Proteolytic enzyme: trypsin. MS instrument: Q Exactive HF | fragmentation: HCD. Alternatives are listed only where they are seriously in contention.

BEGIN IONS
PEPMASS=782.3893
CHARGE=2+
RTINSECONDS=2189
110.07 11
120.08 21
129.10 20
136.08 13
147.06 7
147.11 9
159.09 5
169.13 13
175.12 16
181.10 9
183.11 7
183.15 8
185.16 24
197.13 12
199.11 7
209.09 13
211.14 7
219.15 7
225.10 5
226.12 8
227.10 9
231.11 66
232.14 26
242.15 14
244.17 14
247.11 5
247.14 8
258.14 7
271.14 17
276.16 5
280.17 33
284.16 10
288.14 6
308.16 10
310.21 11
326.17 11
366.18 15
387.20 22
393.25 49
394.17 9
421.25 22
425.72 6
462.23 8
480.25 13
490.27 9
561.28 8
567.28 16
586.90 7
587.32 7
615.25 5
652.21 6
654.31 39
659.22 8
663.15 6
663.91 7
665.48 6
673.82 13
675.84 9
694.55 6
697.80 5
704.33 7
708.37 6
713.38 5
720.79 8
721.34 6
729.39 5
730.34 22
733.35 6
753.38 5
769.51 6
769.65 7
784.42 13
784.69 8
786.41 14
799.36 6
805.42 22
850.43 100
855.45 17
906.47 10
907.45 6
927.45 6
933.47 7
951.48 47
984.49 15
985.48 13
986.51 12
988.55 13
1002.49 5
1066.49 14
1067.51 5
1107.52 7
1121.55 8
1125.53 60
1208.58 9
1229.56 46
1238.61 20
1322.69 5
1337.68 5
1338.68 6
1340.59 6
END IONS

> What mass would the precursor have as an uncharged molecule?
It is 1562.764 Da, since (m/z − 1.00728) × 2 gives that value.

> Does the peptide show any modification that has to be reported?
The answer is yes: propionamide on C5.

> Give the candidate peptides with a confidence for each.
- EPVIC(+71.04)TPVSSGFEK - 0.90

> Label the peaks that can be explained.
120.08 imm F, 129.10 y1-H2O, 147.11 y1, 199.11 a2, 209.09 b2-H2O, 227.10 b2, 258.14 y2-H2O, 276.16 y2, 284.16 int PVS, 308.16 b3-H2O, 310.21 int PVI, 326.17 b3, 421.25 b4-H2O, 425.72 y8++, 462.23 y4-H2O, 480.25 y4, 567.28 y5, 654.31 y6, 753.38 y7, 850.43 y8, 933.47 y9-H2O, 951.48 y9, 1107.52 y10-H2O, 1125.53 y10, 1238.61 y11, 1337.68 y12, 1338.68 y12 isotope

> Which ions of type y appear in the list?
y1, y2, y4, y5, y6, y7, y8, y9, y10, y11 and y12.

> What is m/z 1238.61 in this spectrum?
Peak at m/z 1238.61, assigned y11: the last 11 residues (ICTPVSSGFEK), charge 1+.

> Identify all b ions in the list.
b2 and b3.